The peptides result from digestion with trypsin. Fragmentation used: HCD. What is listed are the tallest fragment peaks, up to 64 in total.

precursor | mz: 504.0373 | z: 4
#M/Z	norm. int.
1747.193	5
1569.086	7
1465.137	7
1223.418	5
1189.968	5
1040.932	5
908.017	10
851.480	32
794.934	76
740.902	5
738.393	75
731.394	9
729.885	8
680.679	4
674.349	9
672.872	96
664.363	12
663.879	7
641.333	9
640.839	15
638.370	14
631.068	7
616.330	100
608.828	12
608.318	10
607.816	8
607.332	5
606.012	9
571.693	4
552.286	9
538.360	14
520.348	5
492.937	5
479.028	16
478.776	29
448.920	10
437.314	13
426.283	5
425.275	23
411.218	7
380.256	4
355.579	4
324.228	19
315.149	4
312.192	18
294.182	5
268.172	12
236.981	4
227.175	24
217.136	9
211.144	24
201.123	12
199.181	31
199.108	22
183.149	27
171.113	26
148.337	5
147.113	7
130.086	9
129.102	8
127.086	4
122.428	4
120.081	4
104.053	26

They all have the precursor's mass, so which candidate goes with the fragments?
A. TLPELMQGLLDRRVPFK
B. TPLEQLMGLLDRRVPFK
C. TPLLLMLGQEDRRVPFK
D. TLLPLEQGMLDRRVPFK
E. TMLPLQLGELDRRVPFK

TPLLLMLGQEDRRVPFK, candidate C.

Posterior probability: 0.99
Labelled peaks:
104.053	immonium M
120.081	immonium F
129.102	y1-H2O
130.086	y1-NH3
147.113	y1
171.113	a2
183.149	internal-PL-CO
199.108	b2
199.181	internal-LL-CO
211.144	internal-PL
227.175	internal-LL
268.172	y6 3+
294.182	y2
312.192	b3
324.228	internal-PLL
411.218	y10 3+
425.275	b4
437.314	internal-PLLL
448.920	y11 3+
478.776	y16 4+
479.028	y16 4+ iso1
520.348	b5-H2O
538.360	b5
607.332	y10-H2O 2+
607.816	y10-NH3 2+
608.318	y10-NH3 2+ iso1
616.330	y10 2+
664.363	y11-NH3 2+
672.872	y11 2+
729.885	y12-NH3 2+
738.393	y12 2+
794.934	y13 2+
851.480	y14 2+
908.017	y15 2+